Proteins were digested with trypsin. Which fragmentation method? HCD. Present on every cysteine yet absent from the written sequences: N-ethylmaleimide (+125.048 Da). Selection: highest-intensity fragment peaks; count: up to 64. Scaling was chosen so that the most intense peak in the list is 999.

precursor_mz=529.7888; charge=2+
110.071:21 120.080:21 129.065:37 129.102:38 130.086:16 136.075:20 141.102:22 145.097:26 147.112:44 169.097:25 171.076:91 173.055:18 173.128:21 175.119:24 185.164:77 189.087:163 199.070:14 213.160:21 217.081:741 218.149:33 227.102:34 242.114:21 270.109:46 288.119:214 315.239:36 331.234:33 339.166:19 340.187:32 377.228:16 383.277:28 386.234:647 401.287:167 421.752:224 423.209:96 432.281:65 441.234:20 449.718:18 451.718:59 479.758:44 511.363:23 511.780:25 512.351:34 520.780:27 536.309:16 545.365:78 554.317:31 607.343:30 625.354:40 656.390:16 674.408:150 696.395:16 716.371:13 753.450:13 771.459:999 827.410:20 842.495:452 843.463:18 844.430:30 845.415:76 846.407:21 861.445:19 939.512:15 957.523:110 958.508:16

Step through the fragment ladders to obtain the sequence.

The 2+ precursor ion, m/z 529.7888, has neutral mass 1057.563 Da.

The y ladder begins at 19.018 (water plus a proton) and is read from the C-terminus:
y1 147.112: +128.094 = K
y2 218.149: +71.037 = A
y3 331.234: +113.085 = L/I
y4 432.281: +101.047 = T
y5 545.365: +113.084 = L/I
y6 674.408: +129.043 = E
y7 771.459: +97.051 = P
y8 842.495: +71.036 = A
y9 957.523: +115.028 = D
MH+ - last y ion: 101.05 = T

The b-ion series, read from the N-terminus, with a start of 1.007 (one proton):
b2 217.081: +216.074 = a gap consistent with D + T, or E + S
b3 288.119: +71.038 = A

The sequence assigned to this spectrum is TDAPELTLAK, and its computed mass is 1057.566 Da. The masses do not tell L from I, so that choice is not read from the ladders.

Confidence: firm, 99%
Ion assignments: 147.112 y1 | 218.149 y2 | 331.234 y3 | 432.281 y4 | 545.365 y5 | 674.408 y6 | 771.459 y7 | 386.234 y7^2 | 842.495 y8 | 421.752 y8^2 | 957.523 y9 | 217.081 b2 | 288.119 b3 | 129.102 y1-18 | 130.086 y1-17 | 656.390 y6-18 | 753.450 y7-18 | 377.228 y7-18^2 | 939.512 y9-18 | 199.070 b2-18 | 270.109 b3-18 | 189.087 a2 | 520.780 parent-18^2 | 141.102 internal AP-28 | 169.097 internal AP | 227.102 internal PE | 340.187 internal PEL | 441.234 internal PELT | 554.317 internal PELTL | 625.354 internal PELTLA